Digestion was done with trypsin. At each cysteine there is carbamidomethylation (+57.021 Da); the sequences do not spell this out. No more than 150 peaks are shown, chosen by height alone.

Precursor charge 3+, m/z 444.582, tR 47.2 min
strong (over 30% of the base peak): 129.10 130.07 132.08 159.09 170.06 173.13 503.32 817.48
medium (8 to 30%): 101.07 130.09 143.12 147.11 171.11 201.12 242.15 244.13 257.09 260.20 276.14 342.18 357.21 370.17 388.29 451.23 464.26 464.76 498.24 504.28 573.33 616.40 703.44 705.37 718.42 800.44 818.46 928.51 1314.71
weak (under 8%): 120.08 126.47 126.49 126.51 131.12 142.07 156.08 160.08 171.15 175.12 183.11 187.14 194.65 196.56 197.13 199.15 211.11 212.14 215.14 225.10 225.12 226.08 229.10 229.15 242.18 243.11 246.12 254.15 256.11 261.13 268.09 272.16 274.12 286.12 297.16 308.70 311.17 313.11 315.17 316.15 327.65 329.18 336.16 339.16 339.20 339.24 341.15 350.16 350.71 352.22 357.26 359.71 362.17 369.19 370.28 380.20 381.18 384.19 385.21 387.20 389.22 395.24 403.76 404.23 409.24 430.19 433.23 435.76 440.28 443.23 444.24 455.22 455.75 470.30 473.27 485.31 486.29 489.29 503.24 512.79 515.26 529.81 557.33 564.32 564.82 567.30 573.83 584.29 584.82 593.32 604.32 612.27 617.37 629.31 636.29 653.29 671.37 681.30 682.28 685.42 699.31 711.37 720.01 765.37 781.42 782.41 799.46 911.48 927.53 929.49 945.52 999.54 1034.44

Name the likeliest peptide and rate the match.
WSLQNSLDKLK
Conf.: confident, 99%
Next best: none

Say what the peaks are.
y1-H2O: 129.10
y1-NH3: 130.09
y1: 147.11
imm W: 159.09
int. SL-CO: 173.13
int. SL-H2O: 183.11
y3++: 194.65
int. SL: 201.12
int. LQ: 242.15
y2-H2O: 242.18
int. QN: 243.11
int. DK: 244.13
a2: 246.12
b2-H2O: 256.11
y2: 260.20
b2: 274.12
int. NSL-H2O: 297.16
y5++: 308.70
int. SLQ-H2O: 311.17
int. NSL: 315.17
int. SLD: 316.15
int. SLQ: 329.18
y6++: 352.22
int. LDK: 357.21
b3-H2O: 369.19
y3-H2O: 370.28
b3: 387.20
y3: 388.29
y7++: 409.24
int. NSLD: 430.19
int. SLQN: 443.23
int. SLDK: 444.24
y8-H2O++: 464.26
y8-NH3++: 464.76
int. LDKL: 470.30
y8++: 473.27
y4-H2O: 485.31
y4-NH3: 486.29
b4-NH3: 498.24
y4: 503.32
b4: 515.26
y9++: 529.81
y10-H2O++: 564.32
y10-NH3++: 564.82
y10++: 573.33
y10++ 13C: 573.83
b10++: 593.32
b5-NH3: 612.27
y5: 616.40
b5: 629.31
y6-H2O: 685.42
b6-NH3: 699.31
y6: 703.44
y7-H2O: 799.46
y7-NH3: 800.44
y7: 817.48
y8-H2O: 927.53
y8-NH3: 928.51
y8: 945.52

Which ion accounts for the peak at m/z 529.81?
m/z 529.81: y9++, the last 9 residues (LQNSLDKLK), charge 2+.